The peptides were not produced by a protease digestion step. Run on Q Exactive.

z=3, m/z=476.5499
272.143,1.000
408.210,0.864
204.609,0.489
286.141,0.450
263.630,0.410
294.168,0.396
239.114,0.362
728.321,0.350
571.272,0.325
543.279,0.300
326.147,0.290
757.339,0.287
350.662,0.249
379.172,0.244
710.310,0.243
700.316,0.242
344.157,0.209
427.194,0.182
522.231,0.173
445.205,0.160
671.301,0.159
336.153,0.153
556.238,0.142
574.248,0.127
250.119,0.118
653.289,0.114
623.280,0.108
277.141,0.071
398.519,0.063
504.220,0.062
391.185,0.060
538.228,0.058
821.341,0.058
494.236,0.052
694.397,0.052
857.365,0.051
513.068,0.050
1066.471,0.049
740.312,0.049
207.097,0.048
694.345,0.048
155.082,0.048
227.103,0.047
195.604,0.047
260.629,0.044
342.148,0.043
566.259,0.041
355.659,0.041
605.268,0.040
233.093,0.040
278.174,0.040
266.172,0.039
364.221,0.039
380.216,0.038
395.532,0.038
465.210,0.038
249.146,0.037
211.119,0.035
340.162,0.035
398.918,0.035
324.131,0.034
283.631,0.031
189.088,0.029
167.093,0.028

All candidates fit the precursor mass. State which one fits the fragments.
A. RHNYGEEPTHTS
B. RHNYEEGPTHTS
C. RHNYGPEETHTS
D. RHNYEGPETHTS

D

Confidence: confident, 99%
Fragment assignments: 155.082 internal GP; 189.088 y(2)-H2O+; 195.604 b(3)-H2O++; 204.609 b(3)++; 207.097 y(2)+; 211.119 internal TH-CO; 227.103 internal PE; 239.114 internal TH; 266.172 a(2)+; 277.141 b(2)-NH3+; 286.141 b(4)++; 294.168 b(2)+; 326.147 y(3)-H2O+; 336.153 y(6)++; 340.162 internal THT; 342.148 b(5)-NH3++; 344.157 y(3)+; 350.662 b(5)++; 355.659 y(7)-H2O++; 379.172 b(6)++; 380.216 a(3)+; 391.185 b(3)-NH3+; 408.210 b(3)+; 427.194 y(4)-H2O+; 445.205 y(4)+; 465.210 internal PETH; 543.279 a(4)+; 556.238 y(5)-H2O+; 566.259 internal PETHT; 571.272 b(4)+; 574.248 y(5)+; 653.289 y(6)-H2O+; 671.301 y(6)+; 700.316 b(5)+; 710.310 y(7)-H2O+; 728.321 y(7)+; 740.312 b(6)-NH3+; 757.339 b(6)+; 857.365 y(8)+; 1066.471 b(9)-H2O+